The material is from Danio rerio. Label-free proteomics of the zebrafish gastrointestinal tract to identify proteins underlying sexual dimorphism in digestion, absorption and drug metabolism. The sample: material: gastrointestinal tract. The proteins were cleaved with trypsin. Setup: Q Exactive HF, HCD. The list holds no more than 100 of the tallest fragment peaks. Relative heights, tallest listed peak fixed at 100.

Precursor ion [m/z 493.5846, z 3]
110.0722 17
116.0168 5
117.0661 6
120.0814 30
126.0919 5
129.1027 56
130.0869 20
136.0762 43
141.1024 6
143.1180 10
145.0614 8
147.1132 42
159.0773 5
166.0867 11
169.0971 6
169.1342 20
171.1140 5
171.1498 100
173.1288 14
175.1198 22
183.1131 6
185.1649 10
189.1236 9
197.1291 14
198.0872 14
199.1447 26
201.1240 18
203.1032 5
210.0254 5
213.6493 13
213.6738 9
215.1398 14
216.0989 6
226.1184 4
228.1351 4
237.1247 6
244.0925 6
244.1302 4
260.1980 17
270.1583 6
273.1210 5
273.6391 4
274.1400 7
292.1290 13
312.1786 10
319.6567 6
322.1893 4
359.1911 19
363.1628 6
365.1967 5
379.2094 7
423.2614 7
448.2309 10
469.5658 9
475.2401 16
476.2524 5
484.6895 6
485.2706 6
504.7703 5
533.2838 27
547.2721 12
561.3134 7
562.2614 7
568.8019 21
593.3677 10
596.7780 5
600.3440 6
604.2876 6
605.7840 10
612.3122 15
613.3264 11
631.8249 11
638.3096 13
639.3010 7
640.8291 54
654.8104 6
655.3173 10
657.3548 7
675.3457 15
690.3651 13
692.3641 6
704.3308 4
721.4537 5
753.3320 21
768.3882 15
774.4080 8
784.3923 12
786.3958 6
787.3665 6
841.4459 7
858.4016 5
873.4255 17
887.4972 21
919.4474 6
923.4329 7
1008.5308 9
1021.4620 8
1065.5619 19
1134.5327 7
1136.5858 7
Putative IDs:
  KINEAGLDYYHR: fairly confident, 90%
Molecular formula: C66H99N19O20 | Calculated mass: 1477.7314 Da | Explained intensity: 15% | Backbone bonds with an ion: 9 of 11 | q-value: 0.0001 | Taxon: Danio rerio | Order taken from the database: K1-N3
Fragment matches: 110.0722 -> imm H, 136.0762 -> imm Y, 175.1198 -> y1+, 312.1786 -> y2+, 319.6567 -> y4++, 475.2401 -> y3+, 485.2706 -> b4+, 562.2614 -> y9++, 613.3264 -> b6+, 638.3096 -> y4+, 753.3320 -> y5+, 841.4459 -> b8+, 923.4329 -> y7+